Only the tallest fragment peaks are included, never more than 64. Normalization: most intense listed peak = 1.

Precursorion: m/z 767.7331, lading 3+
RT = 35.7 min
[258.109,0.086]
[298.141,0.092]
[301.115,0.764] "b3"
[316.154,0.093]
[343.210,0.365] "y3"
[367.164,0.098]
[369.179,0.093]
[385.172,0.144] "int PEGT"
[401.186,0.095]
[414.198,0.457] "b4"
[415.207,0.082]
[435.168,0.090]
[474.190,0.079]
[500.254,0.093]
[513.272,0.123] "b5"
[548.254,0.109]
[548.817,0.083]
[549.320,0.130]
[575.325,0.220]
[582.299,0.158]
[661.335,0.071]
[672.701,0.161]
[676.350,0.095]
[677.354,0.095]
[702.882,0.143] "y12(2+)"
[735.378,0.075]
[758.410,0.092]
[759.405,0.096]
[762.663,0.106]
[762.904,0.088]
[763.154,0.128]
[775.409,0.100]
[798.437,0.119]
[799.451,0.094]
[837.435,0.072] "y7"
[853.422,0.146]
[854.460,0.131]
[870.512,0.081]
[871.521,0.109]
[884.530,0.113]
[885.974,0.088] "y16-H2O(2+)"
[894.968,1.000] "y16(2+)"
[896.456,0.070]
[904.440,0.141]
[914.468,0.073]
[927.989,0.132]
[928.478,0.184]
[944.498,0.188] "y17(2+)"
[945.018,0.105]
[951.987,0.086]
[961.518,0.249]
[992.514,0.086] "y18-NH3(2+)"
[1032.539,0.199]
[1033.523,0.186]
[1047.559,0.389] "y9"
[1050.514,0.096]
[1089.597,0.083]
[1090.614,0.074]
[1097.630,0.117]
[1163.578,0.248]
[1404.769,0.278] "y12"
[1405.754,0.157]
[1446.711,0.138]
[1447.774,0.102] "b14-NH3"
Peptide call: DNALVPEGTPFLPLHIEDPAR
Confidence: 90%
Other contenders: none close
PTMs: none; Calculated mass: 2300.1801 Da; Intensity explained: 42%; Cleavages seen: 7 of 20; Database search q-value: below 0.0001; Protein: Patatin-like phospholipase family protein (MXAN_3780, Q1D5W1); Species: Myxococcus xanthus; Precursor neutral mass: 2300.177 Da; Residues whose order the peaks leave open: D1-A3, P6-T9, P10-L12, P13-L14, H15-D18, P19-R21

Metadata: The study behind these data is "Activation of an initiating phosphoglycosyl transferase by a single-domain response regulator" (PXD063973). Material from Myxococcus xanthus DK 1622 was analysed. Conditions of this sample: strain: DK1622 background; material: cells. The peptides come from proteins digested with trypsin. Instrument: Orbitrap Exploris 480; fragmentation: HCD.